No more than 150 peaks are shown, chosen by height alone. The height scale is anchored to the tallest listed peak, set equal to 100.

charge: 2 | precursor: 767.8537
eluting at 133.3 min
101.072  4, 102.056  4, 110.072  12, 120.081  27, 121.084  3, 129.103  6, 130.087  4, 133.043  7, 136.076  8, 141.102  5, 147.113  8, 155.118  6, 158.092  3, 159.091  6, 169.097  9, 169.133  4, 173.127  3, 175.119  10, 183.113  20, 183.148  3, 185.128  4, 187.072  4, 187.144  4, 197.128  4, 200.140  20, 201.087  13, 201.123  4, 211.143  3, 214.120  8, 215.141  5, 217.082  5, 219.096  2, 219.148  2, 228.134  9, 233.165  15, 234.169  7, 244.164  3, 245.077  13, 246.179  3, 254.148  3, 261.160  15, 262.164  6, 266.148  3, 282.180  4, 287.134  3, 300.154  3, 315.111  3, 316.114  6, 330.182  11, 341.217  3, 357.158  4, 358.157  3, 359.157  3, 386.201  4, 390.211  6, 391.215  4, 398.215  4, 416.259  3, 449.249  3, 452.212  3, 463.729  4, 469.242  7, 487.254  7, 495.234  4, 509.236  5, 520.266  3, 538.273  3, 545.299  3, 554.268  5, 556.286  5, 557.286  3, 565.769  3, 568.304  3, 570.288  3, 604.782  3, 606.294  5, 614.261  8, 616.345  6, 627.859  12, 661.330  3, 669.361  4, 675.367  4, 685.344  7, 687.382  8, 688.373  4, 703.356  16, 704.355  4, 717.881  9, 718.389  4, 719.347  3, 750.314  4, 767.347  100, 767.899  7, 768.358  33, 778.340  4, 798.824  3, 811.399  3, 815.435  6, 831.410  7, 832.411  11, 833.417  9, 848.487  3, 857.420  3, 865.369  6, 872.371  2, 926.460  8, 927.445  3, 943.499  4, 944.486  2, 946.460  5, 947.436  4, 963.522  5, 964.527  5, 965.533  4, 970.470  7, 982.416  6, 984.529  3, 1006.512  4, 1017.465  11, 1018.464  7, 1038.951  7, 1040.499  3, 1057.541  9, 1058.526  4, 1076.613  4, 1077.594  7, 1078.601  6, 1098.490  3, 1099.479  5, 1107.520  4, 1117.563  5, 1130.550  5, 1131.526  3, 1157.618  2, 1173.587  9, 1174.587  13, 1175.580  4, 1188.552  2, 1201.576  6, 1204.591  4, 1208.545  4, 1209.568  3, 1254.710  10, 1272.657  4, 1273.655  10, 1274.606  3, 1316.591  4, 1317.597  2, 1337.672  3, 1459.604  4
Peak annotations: 219.096 y2 +EA; 261.160 b2 +FL; 398.215 b3 +H; 556.286 b5 +GT; 703.356 b6 +F; 857.420 b8 +PG; 1017.465 b9 +C[+57.0215]; 509.236 b9^2+; 1130.550 b10 +L; 565.769 b10^2+; 1201.576 b11 +A; 1316.591 b12 +D; 201.087 y2-18; 316.114 y3-18; 538.273 b5-18; 685.344 b6-18; 233.165 a2; 1173.587 a11; 300.154 LAD internal; 315.111 PGC[+57.0215] internal; 614.261 PGC[+57.0215]LAD internal; 102.056 imm. E; 110.072 imm. H; 120.081 imm. F; 133.043 imm. C(cam); 121.084 imm. F 13C; 262.164 b2 13C; 557.286 b5 13C; 704.355 b6 13C; 1018.464 b9 13C; 1317.597 b12 13C
Match: FLHGTFPGC[+57.0215]LADEA (confidence 99%)
Modified residues: carbamidomethylation on C9; Formula: C69H99N17O21S; Monoisotopic mass: 1533.6922 Da; Share of listed intensity explained: 23%; Bond coverage: 9 of 13; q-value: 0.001; Species: Gallus gallus; Specificity: one end was not made by the enzyme; Order taken from the database: F1-L2, G4-T5, P7-G8, E13-A14

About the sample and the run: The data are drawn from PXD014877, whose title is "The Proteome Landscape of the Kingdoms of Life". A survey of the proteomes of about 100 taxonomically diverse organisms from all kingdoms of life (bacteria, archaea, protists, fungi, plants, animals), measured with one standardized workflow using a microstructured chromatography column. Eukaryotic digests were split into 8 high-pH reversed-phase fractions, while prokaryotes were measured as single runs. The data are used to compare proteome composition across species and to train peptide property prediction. The sample: organism: Gallus gallus; fraction: high-pH fraction 7. Peptides were generated by digestion with trypsin. How were the spectra acquired? On Q Exactive, using HCD.